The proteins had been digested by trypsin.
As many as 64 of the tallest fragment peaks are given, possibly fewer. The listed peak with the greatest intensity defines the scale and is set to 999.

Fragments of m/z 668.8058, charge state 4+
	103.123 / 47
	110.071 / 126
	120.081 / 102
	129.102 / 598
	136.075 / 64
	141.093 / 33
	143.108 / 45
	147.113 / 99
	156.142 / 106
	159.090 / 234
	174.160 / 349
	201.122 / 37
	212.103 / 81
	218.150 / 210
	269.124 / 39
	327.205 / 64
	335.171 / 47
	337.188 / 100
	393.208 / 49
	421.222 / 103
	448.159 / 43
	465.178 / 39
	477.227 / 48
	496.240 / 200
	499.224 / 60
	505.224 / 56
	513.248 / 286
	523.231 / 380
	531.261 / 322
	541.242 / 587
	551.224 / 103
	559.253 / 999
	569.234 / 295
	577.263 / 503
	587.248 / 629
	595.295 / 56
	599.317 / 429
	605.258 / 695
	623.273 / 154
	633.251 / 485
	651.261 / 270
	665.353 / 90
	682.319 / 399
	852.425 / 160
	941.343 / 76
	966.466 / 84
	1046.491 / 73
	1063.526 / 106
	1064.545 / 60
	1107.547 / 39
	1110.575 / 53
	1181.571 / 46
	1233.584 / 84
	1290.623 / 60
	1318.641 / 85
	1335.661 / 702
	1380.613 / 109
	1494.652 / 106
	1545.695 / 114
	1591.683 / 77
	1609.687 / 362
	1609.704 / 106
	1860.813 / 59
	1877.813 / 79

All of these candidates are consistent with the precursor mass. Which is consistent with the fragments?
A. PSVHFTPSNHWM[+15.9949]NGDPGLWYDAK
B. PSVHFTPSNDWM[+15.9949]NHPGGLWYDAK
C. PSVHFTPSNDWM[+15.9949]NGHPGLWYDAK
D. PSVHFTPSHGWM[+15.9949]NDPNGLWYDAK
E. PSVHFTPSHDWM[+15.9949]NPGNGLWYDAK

D fits best. A count of matched b and y ions gives 9 for A, 8 for B, 8 for C, 14 for D and 9 for E.

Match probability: 85%
Not ruled out: PSVHFTP[+15.9949]SHGWMNDPNGLWYDAK 10%
Assignments under the best match:
| m/z | ion |
|---|---|
| 129.10 | y1-H2O |
| 682.32 | y5 |
| 1609.69 | b14 |
| 159.09 | immonium W |
| 218.15 | y2 |
| 496.24 | y4 |
| 852.43 | y7 |
| 110.07 | immonium H |
| 1545.70 | b14-CH4SO |
| 1380.61 | b12 |
| 1063.53 | y9 |
| 1494.65 | b13 |
| 421.22 | b4 |
| 120.08 | immonium F |
| 147.11 | y1 |
| 966.47 | y8 |
| 1233.58 | b11 |
| 1877.81 | b17 |
| 1591.68 | b14-H2O |
| 1046.49 | y9-NH3 |
| 136.08 | immonium Y |
| 335.17 | b6++ |
| 465.18 | int WYD |
| 269.12 | int PNG |
| 201.12 | y2-NH3 |